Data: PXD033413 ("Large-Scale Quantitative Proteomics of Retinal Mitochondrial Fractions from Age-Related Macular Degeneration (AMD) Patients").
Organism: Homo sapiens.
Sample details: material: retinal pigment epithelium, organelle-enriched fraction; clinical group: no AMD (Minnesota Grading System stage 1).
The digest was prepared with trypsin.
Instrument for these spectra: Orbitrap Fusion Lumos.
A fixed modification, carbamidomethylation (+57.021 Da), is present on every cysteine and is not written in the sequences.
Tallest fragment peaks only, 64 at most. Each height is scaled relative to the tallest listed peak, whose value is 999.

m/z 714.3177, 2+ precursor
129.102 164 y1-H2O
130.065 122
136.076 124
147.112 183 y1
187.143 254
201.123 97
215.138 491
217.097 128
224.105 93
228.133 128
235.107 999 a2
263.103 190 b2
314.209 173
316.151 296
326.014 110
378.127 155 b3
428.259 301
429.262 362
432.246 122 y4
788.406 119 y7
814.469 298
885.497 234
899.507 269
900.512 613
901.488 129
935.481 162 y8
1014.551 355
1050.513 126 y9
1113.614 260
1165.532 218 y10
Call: DFDDFNLEDAVK, probability 99%
Mods: none; Molecular formula: C63H90N14O24; Monoisotopic mass: 1426.6252 Da; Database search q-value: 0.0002; Precursor neutral mass: 1426.621 Da; Termini: one end was not made by the enzyme